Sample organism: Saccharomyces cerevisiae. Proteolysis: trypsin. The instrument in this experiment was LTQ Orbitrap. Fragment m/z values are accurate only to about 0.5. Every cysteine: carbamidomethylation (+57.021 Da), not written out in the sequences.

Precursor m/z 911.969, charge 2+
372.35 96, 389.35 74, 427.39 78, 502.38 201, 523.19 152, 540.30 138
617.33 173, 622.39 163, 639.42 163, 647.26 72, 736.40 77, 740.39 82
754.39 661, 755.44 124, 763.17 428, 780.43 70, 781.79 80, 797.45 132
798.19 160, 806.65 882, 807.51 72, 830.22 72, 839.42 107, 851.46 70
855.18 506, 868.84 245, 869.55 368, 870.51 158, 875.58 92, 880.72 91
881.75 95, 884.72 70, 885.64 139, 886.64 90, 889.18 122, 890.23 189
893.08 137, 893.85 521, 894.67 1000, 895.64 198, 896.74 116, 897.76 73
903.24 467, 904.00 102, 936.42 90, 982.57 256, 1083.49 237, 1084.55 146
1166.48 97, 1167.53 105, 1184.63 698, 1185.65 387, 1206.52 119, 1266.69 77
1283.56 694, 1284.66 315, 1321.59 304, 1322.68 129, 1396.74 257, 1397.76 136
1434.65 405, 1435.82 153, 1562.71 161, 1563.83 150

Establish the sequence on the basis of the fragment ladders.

Precursor (2+) at m/z 911.969: neutral mass 1821.923 Da.

From the C-terminus, the y series, with water plus one proton (19.018) as its origin:
y(n) 389.35: +370.33 = residues left unassigned
y(n) 502.38: +113.03 = L/I
y(n) 617.33: +114.95 = D
y(n) 754.39: +137.06 = H
y(n) 869.55: +115.16 = D
y(n) 982.57: +113.02 = L/I
y(n) 1083.49: +100.92 = T
y(n) 1184.63: +101.14 = T
y(n) 1283.56: +98.93 = V
y(n) 1396.74: +113.18 = L/I
Remaining mass between the last y ion and MH+: 426.19 = residues left unassigned

From the N-terminus, the b series, with one proton (1.007) as its origin:
b(n) 427.39: +426.38 = residues left unassigned
b(n) 540.30: +112.91 = L/I
b(n) 639.42: +99.12 = V
b(n) 740.39: +100.97 = T
b(n) 1206.52: +466.13 = residues left unassigned
b(n) 1321.59: +115.07 = D
b(n) 1434.65: +113.06 = L/I
b(n) 1562.71: +128.06 = K/Q
Final b -> MH+ less water: 242.21 = a gap (could be E + L/I, or K/Q + N, in either order)

Combined: [426.38 Da]LVTTLDHDL(K/Q)[242.21 Da]. These steps give only the mass of each gap. Leu and Ile weigh the same, so both are written L.

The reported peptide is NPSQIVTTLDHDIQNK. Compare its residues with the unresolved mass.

426.38 = NPSQ (calculated 426.186)
242.21 = NK (calculated 242.138)
The peptide's calculated mass is 1821.922 Da.

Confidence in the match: high, 99%
Annotated peaks:
389.35	y3+
427.39	b4+
502.38	y4+
523.19	b5-NH3+
540.30	b5+
617.33	y5+
622.39	b6-NH3+
639.42	b6+
736.40	y6-H2O+
740.39	b7+
754.39	y6+
755.44	y6+ M+1
763.17	y13++
781.79	b14++
806.65	y14++
851.46	y7-H2O+
855.18	y15++
869.55	y7+
870.51	y7+ M+1
903.24	parent-H2O++
936.42	b9-H2O+
982.57	y8+
1083.49	y9+
1084.55	y9+ M+1
1167.53	y10-NH3+
1184.63	y10+
1185.65	y10+ M+1
1206.52	b11+
1266.69	y11-NH3+
1283.56	y11+
1284.66	y11+ M+1
1321.59	b12+
1322.68	b12+ M+1
1396.74	y12+
1397.76	y12+ M+1
1434.65	b13+
1435.82	b13+ M+1
1562.71	b14+
1563.83	b14+ M+1